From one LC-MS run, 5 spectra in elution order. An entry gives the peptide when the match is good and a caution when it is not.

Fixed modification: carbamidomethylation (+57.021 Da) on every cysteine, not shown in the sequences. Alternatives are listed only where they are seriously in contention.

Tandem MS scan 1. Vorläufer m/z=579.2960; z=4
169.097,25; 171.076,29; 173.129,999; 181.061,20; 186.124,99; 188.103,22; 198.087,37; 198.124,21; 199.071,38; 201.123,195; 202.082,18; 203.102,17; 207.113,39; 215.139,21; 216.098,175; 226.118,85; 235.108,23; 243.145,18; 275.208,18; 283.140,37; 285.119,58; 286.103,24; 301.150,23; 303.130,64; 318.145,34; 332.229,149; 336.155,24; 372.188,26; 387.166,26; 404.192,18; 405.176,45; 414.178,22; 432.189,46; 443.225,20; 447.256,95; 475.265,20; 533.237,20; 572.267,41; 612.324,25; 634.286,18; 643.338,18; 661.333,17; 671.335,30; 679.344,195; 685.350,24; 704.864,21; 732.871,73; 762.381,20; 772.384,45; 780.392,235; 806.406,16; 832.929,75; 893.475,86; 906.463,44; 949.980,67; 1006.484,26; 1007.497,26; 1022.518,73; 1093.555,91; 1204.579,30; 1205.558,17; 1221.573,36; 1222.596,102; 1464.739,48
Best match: no peptide assigned
Precursor neutral mass: 2313.155 Da

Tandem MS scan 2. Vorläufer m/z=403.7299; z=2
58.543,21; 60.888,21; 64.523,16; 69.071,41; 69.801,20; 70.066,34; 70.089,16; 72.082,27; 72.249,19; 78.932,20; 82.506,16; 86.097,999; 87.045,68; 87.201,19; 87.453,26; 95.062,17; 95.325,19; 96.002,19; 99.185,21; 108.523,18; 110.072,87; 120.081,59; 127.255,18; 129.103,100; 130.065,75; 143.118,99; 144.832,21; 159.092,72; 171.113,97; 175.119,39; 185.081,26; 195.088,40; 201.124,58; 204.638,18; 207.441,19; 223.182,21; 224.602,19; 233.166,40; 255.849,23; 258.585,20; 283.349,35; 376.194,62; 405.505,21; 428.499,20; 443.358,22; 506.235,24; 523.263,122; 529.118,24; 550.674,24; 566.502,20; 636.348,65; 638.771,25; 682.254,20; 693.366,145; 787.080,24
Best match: LGLSFNR
Certainty: 40%
Not ruled out: AVLFSNR, probability 15%
The fragments do not clearly separate these candidates.
Precursor neutral mass: 805.445 Da
Ions assigned under the best match: L/I immonium = 86.097; F immonium = 120.081; a2+ = 143.118; b2+ = 171.113; y1+ = 175.119; int(LS) = 201.124; y4-NH3+ = 506.235; y4+ = 523.263; y5+ = 636.348; y6+ = 693.366

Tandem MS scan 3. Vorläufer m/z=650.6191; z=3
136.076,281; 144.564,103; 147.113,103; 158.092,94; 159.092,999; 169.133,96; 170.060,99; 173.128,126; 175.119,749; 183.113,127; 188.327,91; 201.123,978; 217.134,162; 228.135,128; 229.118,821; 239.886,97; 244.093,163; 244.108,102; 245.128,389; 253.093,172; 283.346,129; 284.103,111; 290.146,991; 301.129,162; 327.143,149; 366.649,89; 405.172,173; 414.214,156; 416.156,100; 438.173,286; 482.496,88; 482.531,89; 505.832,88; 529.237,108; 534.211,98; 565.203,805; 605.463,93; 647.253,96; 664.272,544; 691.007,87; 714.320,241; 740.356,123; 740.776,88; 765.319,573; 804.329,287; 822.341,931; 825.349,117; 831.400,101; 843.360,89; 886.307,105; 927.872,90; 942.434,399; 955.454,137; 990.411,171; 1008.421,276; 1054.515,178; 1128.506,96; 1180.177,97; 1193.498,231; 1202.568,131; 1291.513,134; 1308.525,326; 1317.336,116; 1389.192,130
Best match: unassigned
Precursor neutral mass: 1948.835 Da

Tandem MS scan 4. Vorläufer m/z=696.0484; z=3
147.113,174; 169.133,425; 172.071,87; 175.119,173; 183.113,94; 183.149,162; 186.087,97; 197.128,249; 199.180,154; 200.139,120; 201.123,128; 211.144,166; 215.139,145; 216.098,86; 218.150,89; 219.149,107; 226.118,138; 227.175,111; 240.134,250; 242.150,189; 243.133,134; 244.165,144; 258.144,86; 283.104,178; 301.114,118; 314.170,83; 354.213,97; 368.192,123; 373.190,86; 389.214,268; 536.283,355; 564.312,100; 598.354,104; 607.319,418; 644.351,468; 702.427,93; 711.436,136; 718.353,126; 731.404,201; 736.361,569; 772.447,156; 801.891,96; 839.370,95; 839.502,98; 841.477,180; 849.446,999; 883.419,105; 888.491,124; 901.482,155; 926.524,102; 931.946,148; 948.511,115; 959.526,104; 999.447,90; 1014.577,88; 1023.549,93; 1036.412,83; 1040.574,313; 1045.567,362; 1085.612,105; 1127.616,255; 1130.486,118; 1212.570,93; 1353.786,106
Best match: no confident match
Precursor neutral mass: 2085.123 Da

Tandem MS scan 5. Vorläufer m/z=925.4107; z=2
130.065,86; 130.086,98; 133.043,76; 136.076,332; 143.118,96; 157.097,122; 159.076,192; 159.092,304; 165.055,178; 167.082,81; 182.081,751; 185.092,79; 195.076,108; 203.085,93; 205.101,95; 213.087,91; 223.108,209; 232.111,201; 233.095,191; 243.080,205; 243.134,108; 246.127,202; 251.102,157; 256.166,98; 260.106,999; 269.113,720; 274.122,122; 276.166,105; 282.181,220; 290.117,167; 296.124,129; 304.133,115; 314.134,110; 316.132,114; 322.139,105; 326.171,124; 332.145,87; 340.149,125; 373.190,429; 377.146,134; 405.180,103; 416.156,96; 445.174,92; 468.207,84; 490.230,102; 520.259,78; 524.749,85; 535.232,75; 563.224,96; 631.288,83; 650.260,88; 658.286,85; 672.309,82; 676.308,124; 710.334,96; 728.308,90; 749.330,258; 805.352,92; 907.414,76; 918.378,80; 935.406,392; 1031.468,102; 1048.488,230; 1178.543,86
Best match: none found
Precursor neutral mass: 1848.807 Da

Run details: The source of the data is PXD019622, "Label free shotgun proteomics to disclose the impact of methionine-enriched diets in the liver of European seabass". The sample derives from Dicentrarchus labrax. Sample details: material: liver; time: 85 days of feeding. Enzyme used for proteolysis: trypsin. The mass spectrometer was Q Exactive.